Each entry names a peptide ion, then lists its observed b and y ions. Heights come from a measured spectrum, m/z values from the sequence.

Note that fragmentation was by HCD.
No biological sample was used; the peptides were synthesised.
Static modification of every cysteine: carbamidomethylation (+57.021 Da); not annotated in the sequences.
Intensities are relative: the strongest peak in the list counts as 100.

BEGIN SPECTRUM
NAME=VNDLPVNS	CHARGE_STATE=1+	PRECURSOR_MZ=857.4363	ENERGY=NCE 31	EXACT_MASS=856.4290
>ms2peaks
214.119/11.0 (b2)
220.093/32.0 (y2)
319.161/4.0 (y3)
329.146/79.0 (b3)
416.214/100.0 (y4)
442.230/9.0 (b4)
529.298/6.0 (y5)
539.282/8.0 (b5)
638.351/2.0 (b6)
END SPECTRUM

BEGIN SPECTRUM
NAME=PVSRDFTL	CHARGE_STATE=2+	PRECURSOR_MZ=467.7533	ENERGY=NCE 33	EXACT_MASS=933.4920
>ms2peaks
132.102/23.0 (y1)
197.128/12.0 (b2)
233.150/10.0 (y2)
278.148/16.0 (b5²⁺)
351.682/9.0 (b6²⁺)
402.206/6.0 (b7²⁺)
440.262/3.0 (b4)
555.289/16.0 (b5)
651.346/1.0 (y5)
702.357/20.0 (b6)
738.378/100.0 (y6)
803.405/16.0 (b7)
837.446/71.0 (y7)
END SPECTRUM

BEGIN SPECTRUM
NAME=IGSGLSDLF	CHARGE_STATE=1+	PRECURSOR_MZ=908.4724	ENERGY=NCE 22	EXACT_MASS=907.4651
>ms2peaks
258.145/2.0 (b3)
279.170/2.0 (y2)
315.166/14.0 (b4)
428.250/24.0 (b5)
481.229/8.0 (y4)
515.282/10.0 (b6)
630.309/76.0 (b7)
651.335/7.0 (y6)
738.367/12.0 (y7)
743.393/100.0 (b8)
795.388/8.0 (y8)
END SPECTRUM

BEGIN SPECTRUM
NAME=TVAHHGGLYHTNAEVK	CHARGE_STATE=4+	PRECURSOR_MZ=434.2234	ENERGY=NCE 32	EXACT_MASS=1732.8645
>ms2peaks
147.113/77.0 (y1)
201.123/39.0 (b2)
246.181/95.0 (y2)
331.179/2.0 (y6²⁺)
358.514/1.0 (b10³⁺)
375.224/5.0 (y3)
387.206/1.0 (b8²⁺)
399.709/25.0 (y7²⁺)
409.219/4.0 (b4)
430.211/4.0 (b12³⁺)
442.558/13.0 (y12³⁺)
446.261/14.0 (y4)
453.890/1.0 (b13³⁺)
481.241/10.0 (y8²⁺)
488.244/35.0 (y13³⁺)
511.923/37.0 (y14³⁺)
537.267/4.0 (b10²⁺)
537.783/3.0 (y9²⁺)
544.946/11.0 (y15³⁺)
546.278/4.0 (b5)
560.304/24.0 (y5)
566.293/7.0 (y10²⁺)
587.791/1.0 (b11²⁺)
594.804/45.0 (y11²⁺)
660.321/2.0 (b7)
661.352/67.0 (y6)
663.333/100.0 (y12²⁺)
680.331/8.0 (b13²⁺)
731.863/3.0 (y13²⁺)
744.853/2.0 (b14²⁺)
773.405/5.0 (b8)
798.410/26.0 (y7)
936.469/3.0 (b9)
961.474/8.0 (y8)
1074.558/2.0 (y9)
1131.579/6.0 (y10)
1188.601/8.0 (y11)
END SPECTRUM

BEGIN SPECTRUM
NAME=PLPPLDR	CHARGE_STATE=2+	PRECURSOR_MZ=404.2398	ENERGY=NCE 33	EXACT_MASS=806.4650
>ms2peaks
175.119/49.0 (y1)
211.144/17.0 (b2)
250.645/21.0 (y4²⁺)
290.146/4.0 (y2)
299.171/52.0 (y5²⁺)
308.197/3.0 (b3)
403.230/8.0 (y3)
500.283/82.0 (y4)
597.336/100.0 (y5)
710.420/10.0 (y6)
END SPECTRUM

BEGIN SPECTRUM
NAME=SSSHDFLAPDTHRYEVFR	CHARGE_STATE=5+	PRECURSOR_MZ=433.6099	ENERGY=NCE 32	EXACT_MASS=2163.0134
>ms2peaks
175.071/4.0 (b2)
175.119/16.0 (y1)
322.187/5.0 (y2)
336.179/9.0 (y7³⁺)
369.861/12.0 (y8³⁺)
421.256/10.0 (y3)
423.193/1.0 (b8²⁺)
435.235/11.0 (y6²⁺)
440.555/31.0 (y10³⁺)
464.234/2.0 (y11³⁺)
503.764/22.0 (y7²⁺)
514.189/5.0 (b5)
550.298/3.0 (y4)
554.288/70.0 (y8²⁺)
611.802/54.0 (y9²⁺)
660.328/100.0 (y10²⁺)
695.847/18.0 (y11²⁺)
713.362/9.0 (y5)
752.389/3.0 (y12²⁺)
774.342/3.0 (b7)
845.379/1.0 (b8)
END SPECTRUM

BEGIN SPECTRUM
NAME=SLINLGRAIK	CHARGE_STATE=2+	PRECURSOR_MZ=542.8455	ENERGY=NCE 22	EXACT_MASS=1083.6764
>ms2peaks
147.113/47.0 (y1)
201.123/41.0 (b2)
260.197/7.0 (y2)
314.207/19.0 (b3)
331.234/3.0 (y3)
377.732/2.0 (b7²⁺)
386.245/16.0 (y7²⁺)
413.251/30.0 (b8²⁺)
428.250/15.0 (b4)
442.787/100.0 (y8²⁺)
469.793/6.0 (b9²⁺)
499.329/10.0 (y9²⁺)
541.334/12.0 (b5)
544.357/47.0 (y5)
657.441/16.0 (y6)
754.457/9.0 (b7)
771.484/55.0 (y7)
825.494/25.0 (b8)
884.568/26.0 (y8)
938.578/60.0 (b9)
END SPECTRUM

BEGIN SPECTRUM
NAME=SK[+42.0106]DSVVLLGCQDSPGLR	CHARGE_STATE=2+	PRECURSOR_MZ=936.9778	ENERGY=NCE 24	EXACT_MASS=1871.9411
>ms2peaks
175.119/3.0 (y1)
258.145/11.0 (b2)
373.172/14.0 (b3)
442.277/17.0 (y4)
460.204/6.0 (b4)
529.309/11.0 (y5)
559.272/10.0 (b5)
644.336/5.0 (y6)
658.341/13.0 (b6)
771.425/16.0 (b7)
772.395/7.0 (y7)
884.509/18.0 (b8)
932.425/14.0 (y8)
941.530/5.0 (b9)
989.447/100.0 (y9)
1101.561/1.0 (b10)
1102.531/46.0 (y10)
1215.615/54.0 (y11)
1314.683/41.0 (y12)
1344.646/1.0 (b12)
1413.752/6.0 (y13)
1431.678/3.0 (b13)
1500.784/6.0 (y14)
1615.811/6.0 (y15)
END SPECTRUM